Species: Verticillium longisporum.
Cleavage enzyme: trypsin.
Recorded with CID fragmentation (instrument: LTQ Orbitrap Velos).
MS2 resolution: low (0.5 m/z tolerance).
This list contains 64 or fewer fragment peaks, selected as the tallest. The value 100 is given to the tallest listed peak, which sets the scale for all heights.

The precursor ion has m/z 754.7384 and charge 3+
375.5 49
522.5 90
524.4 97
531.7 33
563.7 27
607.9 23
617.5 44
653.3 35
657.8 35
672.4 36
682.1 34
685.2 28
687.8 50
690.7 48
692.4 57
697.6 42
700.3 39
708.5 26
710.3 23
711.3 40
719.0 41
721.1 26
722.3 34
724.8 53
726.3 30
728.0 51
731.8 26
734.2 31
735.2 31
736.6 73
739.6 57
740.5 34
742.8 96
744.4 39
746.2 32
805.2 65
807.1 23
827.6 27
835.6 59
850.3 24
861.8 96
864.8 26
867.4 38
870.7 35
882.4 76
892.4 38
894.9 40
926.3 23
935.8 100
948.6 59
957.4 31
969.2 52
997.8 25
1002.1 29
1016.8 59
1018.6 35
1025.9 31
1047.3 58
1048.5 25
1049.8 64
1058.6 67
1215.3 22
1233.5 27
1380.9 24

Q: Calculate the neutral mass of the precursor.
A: 2261.193 Da, where the mass equals 3 times (m/z − 1.00728).

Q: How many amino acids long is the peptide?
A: Length: 22 residues.

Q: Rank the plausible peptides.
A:
* VLIGGPGQIIVADFDGTSFDLK, probability 0.99

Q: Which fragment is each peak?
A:
375.5,y3
522.5,y4
524.4,b11^2
617.5,b13^2
657.8,y12^2
710.3,y6
722.3,b8
827.6,b17^2
835.6,b9
882.4,y8
948.6,b10
969.2,y19^2
1002.1,b20^2
1025.9,y20^2
1058.6,b21^2
1380.9,b14